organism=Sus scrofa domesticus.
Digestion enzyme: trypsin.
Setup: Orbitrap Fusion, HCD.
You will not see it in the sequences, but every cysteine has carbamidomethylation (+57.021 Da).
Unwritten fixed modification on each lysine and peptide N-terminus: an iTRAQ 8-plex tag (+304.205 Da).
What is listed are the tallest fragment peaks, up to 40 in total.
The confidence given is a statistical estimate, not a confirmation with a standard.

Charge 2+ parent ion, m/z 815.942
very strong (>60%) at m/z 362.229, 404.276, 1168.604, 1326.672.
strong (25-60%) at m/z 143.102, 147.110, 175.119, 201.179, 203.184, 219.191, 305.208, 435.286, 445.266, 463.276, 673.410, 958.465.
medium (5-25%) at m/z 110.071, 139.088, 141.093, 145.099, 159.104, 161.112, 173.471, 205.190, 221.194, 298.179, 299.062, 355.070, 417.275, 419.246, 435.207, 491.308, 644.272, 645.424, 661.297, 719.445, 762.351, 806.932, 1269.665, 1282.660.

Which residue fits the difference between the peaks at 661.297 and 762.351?
A difference of 101.054 is observed; it matches threonine (T), residue mass 101.048.

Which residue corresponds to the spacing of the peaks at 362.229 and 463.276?
The distance between the peaks is 101.047, which fits the residue mass of threonine (T), 101.048.

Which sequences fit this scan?
GTPLPVTPEMER - 0.99

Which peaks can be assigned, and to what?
{"175.119": "y1", "362.229": "b1", "435.207": "y3", "435.286": "a2", "445.266": "b2-H2O", "463.276": "b2", "644.272": "y5-NH3", "645.424": "a4", "661.297": "y5", "673.410": "b4", "762.351": "y6", "806.932": "parent-H2O^2+", "958.465": "y8", "1168.604": "y10", "1269.665": "y11"}